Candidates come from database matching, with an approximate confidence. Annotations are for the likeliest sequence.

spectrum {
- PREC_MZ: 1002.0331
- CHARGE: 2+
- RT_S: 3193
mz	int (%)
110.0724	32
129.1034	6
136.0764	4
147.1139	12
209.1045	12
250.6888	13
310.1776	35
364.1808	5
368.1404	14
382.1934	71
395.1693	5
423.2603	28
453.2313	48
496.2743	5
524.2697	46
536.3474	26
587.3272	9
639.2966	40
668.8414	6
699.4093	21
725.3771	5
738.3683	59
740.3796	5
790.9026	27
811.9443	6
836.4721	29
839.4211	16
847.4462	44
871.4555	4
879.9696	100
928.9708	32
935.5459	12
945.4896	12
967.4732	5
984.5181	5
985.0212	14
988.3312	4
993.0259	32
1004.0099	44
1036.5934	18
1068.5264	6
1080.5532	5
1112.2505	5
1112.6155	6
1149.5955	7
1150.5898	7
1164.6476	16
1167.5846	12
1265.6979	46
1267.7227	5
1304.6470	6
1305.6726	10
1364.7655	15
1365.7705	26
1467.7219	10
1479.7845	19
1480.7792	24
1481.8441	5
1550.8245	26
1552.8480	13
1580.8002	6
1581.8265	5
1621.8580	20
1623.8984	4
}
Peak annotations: {"879.97": "y15++", "382.19": "b3", "738.37": "b7", "453.23": "b4", "524.27": "b5", "1265.70": "y10", "847.45": "b15++", "639.30": "b6", "310.18": "y2", "993.03": "precursor-H2O++", "928.97": "b16++", "110.07": "imm H", "836.47": "y6", "423.26": "y3", "790.90": "b14++", "1550.82": "y13", "536.35": "y4", "1480.78": "y12 iso1", "699.41": "y5", "1621.86": "y14", "1479.78": "y12", "1036.59": "y8", "1164.65": "y9", "839.42": "b8", "1364.77": "y11", "209.10": "int(HA)", "935.55": "y7", "1167.58": "b11", "945.49": "y16++", "147.11": "y1", "1467.72": "b13", "1150.59": "b11-H2O iso1", "1149.60": "b11-H2O", "1068.53": "b10", "1580.80": "b14", "1304.65": "b12", "129.10": "y1-H2O", "967.47": "b9", "364.18": "b3-H2O", "496.27": "a5", "395.17": "int(HAAD)", "871.46": "y15-NH3++", "136.08": "imm Y"}
Top candidate: LMHAADVTQTVHYLLYK (prob. 99%)
Modified residues: none | Chemical formula: C92H143N23O25S | Precursor error: +8.5 ppm | Share of listed intensity explained: 83% | Protein's organism: Homo sapiens | Neutral mass: 2002.052 Da | Stretches of unproven order: none

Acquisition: The material is from Homo sapiens. Fragmented using HCD.